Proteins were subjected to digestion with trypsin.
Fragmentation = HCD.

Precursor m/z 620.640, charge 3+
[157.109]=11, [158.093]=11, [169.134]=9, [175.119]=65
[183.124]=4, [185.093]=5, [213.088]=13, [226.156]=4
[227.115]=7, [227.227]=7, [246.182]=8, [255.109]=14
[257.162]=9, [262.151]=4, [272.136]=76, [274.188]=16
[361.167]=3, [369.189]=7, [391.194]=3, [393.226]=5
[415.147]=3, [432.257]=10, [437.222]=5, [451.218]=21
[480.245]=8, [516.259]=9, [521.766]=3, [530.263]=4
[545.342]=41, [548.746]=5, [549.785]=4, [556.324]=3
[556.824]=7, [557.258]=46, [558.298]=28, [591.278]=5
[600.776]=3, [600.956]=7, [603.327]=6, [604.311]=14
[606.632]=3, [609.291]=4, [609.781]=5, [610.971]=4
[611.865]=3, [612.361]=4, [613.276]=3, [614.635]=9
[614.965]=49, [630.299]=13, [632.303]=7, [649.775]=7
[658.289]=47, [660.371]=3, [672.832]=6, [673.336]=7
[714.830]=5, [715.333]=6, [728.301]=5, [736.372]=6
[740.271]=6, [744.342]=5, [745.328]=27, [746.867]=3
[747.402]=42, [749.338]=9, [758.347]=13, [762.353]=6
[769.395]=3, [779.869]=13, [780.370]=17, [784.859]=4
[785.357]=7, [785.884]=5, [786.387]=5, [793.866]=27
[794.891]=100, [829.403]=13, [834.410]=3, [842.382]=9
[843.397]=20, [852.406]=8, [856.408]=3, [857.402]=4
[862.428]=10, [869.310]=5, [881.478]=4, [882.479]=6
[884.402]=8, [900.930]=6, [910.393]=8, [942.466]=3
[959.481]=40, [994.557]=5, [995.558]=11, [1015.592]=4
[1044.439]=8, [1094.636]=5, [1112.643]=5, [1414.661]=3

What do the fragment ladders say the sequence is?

Since the precursor at m/z 620.640 has charge 3+, its neutral mass is 1858.898 Da.

The y ladder begins at 19.018 (water plus a proton) and is read from the C-terminus:
y1 175.119: +156.101 = R
y2 274.188: +99.069 = V
y4 432.257: +158.069 = maybe A + S, or G + T; order not shown
y5 545.342: +113.085 = L/I
y6 660.371: +115.029 = D
y7 747.402: +87.031 = S
y8 862.428: +115.026 = D
y9 959.481: +97.053 = P
What remains between the final y ion and the whole peptide (MH+)? 900.42 = a gap, left open

b ladder, read from the N-terminal end, beginning with a proton (1.007):
b2 272.136: +271.129 = maybe D + R; order not shown
b3 369.189: +97.053 = P
b4 516.259: +147.070 = F
b5 630.299: +114.040 = N
b6 745.328: +115.029 = D

b 745.328 plus y 959.481 differs from the neutral mass plus two protons by 156.10 = R

Combined: [271.129 Da]PFNDRPDSDL[158.069 Da]VR. These steps give only the mass of each gap. I and L are not distinguished.

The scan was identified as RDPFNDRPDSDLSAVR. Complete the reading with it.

271.129 = RD (calculated 271.128)
158.069 = SA (calculated 158.069)
The whole peptide comes to 1858.892 Da, against 1858.898 measured.

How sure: 0.99
Interpreted peaks:
157.11	y1-H2O
158.09	y1-NH3
175.12	y1
185.09	int DP-CO
213.09	int DP
255.11	b2-NH3
257.16	y2-NH3
272.14	b2
274.19	y2
369.19	b3
415.15	int PDSD
432.26	y4
451.22	b7²⁺
480.25	y9²⁺
516.26	b4
530.26	y14³⁺
545.34	y5
548.75	b9-NH3²⁺
549.79	y10-NH3²⁺
557.26	b9²⁺
558.30	y10²⁺
600.78	b10²⁺
613.28	b5-NH3
614.64	p-H2O³⁺
614.97	p-NH3³⁺
630.30	b5
649.78	b11-NH3²⁺
658.29	b11²⁺
660.37	y6
672.83	y12²⁺
673.34	y12²⁺ M+1
714.83	b12²⁺
715.33	b12²⁺ M+1
728.30	b6-NH3
745.33	b6
747.40	y7
749.34	b13-H2O²⁺
758.35	b13²⁺
784.86	b14-H2O²⁺
785.36	b14-NH3²⁺
785.88	y14-H2O²⁺
786.39	y14-H2O²⁺ M+1
793.87	b14²⁺
794.89	y14²⁺
843.40	b15²⁺
852.41	y15²⁺
862.43	y8
884.40	b7-NH3
959.48	y9